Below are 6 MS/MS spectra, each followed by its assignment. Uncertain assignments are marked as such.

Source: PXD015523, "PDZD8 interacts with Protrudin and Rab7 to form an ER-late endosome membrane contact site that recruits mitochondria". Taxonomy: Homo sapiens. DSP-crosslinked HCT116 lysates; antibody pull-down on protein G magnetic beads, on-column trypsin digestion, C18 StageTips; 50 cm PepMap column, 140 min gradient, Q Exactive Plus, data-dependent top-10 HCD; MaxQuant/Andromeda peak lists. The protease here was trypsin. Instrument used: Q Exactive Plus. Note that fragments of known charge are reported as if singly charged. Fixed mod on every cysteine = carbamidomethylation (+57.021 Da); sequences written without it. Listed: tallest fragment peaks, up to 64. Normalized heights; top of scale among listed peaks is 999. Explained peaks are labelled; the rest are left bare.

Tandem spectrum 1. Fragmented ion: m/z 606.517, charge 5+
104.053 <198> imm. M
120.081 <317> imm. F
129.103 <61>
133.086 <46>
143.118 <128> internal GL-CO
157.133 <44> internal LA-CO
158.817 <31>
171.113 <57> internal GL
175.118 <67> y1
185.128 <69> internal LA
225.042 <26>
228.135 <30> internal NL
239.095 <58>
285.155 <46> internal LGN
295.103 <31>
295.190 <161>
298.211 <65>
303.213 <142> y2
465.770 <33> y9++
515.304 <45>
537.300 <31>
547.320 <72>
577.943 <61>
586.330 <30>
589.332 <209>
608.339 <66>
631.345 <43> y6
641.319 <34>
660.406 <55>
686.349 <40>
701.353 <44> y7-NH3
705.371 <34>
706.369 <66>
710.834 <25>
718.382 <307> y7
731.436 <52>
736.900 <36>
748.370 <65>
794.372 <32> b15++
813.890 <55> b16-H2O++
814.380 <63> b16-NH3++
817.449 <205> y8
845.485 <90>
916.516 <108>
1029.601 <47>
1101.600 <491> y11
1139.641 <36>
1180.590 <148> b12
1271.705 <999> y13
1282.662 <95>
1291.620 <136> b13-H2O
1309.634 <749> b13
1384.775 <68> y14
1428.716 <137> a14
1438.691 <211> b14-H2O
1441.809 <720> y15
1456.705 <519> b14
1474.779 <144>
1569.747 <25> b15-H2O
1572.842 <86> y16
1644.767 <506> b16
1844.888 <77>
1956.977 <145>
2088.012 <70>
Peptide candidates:
1. EGSLKGHTLAGEEFMGLGLGNLVSGGVDKR	90%
Modified residues: none
Matched intensity: 75%
Organism: Homo sapiens

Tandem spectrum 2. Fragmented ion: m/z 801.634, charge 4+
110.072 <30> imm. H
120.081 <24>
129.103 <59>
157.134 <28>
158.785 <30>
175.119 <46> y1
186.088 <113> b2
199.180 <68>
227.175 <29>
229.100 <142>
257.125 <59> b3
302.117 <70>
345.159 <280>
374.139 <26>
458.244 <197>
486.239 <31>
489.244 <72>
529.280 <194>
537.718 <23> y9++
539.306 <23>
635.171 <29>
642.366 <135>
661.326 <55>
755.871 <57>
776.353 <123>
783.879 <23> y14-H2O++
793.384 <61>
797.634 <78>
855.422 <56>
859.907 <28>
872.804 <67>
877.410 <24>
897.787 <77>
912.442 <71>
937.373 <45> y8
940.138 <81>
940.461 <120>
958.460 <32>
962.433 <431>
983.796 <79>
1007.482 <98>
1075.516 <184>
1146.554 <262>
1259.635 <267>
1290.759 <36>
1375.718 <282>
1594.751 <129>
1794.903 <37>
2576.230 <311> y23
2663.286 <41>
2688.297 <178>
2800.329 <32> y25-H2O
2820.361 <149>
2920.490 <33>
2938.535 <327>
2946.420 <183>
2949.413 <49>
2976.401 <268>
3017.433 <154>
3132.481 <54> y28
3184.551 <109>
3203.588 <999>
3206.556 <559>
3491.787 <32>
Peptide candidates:
1. ANAEELANNLKQEGHNLGLLHGDMDQSER	90%
Modified residues: none
Matched intensity: 9%
Organism: Homo sapiens

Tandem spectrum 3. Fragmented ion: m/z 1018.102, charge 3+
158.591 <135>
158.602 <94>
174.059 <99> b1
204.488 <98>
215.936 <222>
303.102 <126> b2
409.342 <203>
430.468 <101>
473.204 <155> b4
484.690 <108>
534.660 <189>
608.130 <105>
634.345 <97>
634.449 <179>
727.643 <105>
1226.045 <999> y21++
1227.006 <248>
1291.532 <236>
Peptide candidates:
1. (+42.01)-MEVAEPSSPTEEEEEEEEHSAEPRPR	60%

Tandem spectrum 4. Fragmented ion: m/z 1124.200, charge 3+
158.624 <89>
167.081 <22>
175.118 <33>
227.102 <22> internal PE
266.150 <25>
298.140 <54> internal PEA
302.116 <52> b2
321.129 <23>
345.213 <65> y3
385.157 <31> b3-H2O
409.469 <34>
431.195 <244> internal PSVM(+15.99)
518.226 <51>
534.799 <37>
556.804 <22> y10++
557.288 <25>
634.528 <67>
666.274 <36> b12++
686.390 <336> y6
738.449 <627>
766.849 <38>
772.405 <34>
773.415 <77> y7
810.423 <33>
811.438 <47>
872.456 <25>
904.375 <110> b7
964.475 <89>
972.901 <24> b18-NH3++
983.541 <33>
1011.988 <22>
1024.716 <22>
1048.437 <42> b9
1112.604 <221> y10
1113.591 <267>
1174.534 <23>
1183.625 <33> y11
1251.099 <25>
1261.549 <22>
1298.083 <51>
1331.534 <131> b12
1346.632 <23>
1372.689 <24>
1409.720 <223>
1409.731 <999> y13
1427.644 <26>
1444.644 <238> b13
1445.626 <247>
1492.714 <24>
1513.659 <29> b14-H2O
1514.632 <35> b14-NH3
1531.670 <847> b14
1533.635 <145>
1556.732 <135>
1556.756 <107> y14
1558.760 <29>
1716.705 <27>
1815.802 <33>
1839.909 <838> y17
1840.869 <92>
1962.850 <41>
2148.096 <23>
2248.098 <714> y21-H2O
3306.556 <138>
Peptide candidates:
1. (+42.01)-MQTSEREGSGPELSPSVM(+15.99)PEAPLESPPFPTK	90%
Modified residues: acetylation on the N-terminus and oxidation on M18
Matched intensity: 64%
Organism: Homo sapiens

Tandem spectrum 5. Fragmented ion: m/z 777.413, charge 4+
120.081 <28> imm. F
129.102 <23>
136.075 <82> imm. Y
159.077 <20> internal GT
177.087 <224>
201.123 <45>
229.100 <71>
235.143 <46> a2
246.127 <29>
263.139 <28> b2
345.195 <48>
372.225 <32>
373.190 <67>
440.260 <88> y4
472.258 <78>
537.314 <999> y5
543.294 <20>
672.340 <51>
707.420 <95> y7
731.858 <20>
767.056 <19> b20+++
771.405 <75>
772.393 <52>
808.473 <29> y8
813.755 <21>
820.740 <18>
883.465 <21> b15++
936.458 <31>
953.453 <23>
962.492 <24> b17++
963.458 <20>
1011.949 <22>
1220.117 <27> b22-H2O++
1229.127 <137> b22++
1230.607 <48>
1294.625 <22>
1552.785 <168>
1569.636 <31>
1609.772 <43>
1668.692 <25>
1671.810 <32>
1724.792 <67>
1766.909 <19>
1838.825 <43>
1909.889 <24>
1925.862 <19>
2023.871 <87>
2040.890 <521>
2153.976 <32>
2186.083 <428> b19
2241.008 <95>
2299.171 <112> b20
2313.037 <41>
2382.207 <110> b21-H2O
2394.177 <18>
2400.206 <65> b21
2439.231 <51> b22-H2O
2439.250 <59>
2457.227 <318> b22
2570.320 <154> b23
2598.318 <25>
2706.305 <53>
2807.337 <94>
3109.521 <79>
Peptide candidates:
1. VYEGERPLTKDNHLLGTFDLTGIPPAPR	90%
Modified residues: none
Matched intensity: 52%
Organism: Homo sapiens

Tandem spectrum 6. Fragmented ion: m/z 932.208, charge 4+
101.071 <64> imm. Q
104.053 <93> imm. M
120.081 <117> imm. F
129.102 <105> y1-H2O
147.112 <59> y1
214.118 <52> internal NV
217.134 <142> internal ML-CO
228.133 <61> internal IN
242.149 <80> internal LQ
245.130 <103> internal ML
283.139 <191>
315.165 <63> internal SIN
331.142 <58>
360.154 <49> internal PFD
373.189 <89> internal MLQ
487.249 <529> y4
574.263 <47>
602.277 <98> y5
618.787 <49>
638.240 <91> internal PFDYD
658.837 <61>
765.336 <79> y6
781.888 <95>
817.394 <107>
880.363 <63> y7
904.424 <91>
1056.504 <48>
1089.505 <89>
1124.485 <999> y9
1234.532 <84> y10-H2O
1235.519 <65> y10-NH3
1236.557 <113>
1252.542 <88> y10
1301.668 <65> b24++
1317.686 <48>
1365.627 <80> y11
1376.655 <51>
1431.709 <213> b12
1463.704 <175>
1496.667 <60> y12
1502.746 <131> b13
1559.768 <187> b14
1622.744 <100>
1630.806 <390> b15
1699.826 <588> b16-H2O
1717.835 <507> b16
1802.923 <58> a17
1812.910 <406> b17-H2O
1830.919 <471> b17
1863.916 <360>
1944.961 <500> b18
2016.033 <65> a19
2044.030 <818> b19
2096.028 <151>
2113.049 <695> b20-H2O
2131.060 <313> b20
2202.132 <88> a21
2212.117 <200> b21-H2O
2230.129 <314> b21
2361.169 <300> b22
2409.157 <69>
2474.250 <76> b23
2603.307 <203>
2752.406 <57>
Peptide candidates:
1. RYCVRPNSGIIDAGASINVSVMLQPFDYDPNEK	99%
Modified residues: only the fixed ones
Matched intensity: 82%
Organism: Homo sapiens